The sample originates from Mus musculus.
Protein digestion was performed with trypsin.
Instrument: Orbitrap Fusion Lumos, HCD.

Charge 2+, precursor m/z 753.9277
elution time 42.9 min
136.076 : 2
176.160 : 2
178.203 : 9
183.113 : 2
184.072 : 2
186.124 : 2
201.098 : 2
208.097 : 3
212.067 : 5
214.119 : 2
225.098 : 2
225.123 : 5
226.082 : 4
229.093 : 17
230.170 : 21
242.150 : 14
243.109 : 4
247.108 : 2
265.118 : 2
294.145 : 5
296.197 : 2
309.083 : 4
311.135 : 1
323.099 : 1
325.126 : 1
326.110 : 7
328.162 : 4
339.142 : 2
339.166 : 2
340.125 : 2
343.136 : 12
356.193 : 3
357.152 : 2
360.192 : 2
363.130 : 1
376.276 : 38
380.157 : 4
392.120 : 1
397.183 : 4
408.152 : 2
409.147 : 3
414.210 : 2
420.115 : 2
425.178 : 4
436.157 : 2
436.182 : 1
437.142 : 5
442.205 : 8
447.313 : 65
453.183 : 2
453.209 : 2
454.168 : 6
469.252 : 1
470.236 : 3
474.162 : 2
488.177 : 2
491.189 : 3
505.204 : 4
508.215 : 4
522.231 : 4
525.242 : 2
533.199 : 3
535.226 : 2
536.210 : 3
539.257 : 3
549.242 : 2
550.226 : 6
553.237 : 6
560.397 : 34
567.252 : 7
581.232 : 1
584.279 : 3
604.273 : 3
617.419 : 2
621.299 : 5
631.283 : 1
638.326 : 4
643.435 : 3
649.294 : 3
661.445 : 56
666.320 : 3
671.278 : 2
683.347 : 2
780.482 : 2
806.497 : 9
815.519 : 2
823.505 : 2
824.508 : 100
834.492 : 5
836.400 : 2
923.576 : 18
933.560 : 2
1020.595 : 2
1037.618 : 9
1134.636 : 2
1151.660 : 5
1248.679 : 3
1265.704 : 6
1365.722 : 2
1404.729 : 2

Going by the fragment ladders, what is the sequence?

Converting the precursor at m/z 753.9277 (2+) to neutral mass gives 1505.841 Da.

Beginning at water plus a proton (19.018), read the y ions from the C-terminus:
y1 376.276: +357.258 = K(+229.16)
y2 447.313: +71.037 = A
y3 560.397: +113.084 = L/I
y4 661.445: +101.048 = T
y5 824.508: +163.063 = Y
y6 923.576: +99.068 = V
y7 1037.618: +114.042 = N
y8 1151.660: +114.042 = N
y9 1265.704: +114.044 = N
The whole peptide (MH+) lies 241.14 above the last y ion, matching a gap that may be L/I + Q (this step gives no order)

We read the b series from the N-terminus, starting from a proton (1.007):
b2 242.150: +241.143 = a gap that may be L/I + Q (this step gives no order)
b3 356.193: +114.043 = N
b4 470.236: +114.043 = N
b5 584.279: +114.043 = N
b6 683.347: +99.068 = V

Combined: <241.143>NNNVYTLAK(+229.16). These steps give only the mass of each gap. L = Leu or Ile.

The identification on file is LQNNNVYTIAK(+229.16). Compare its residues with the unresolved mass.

Gap 241.143 -> LQ (241.143)
The whole peptide comes to 1505.840 Da, against 1505.841 measured.

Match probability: 99%
Identified fragments:
* 136.076 = immonium Y
* 186.124 = int NV-28
* 201.098 = int NN-28
* 214.119 = int NV
* 225.123 = b2-17
* 229.093 = int NN
* 230.170 = cleaved tag
* 242.150 = b2
* 243.109 = int QN
* 247.108 = int YT-18
* 265.118 = int YT
* 328.162 = int NNV
* 339.166 = b3-17
* 343.136 = int NNN
* 356.193 = b3
* 357.152 = int QNN
* 376.276 = y1
* 442.205 = int NNNV
* 447.313 = y2
* 453.209 = b4-17
* 470.236 = b4
* 560.397 = y3
* 567.252 = b5-17
* 584.279 = b5
* 643.435 = y4-18
* 661.445 = y4
* 666.320 = b6-17
* 683.347 = b6
* 806.497 = y5-18
* 824.508 = y5
* 923.576 = y6
* 1020.595 = y7-17
* 1037.618 = y7
* 1134.636 = y8-17
* 1151.660 = y8
* 1248.679 = y9-17
* 1265.704 = y9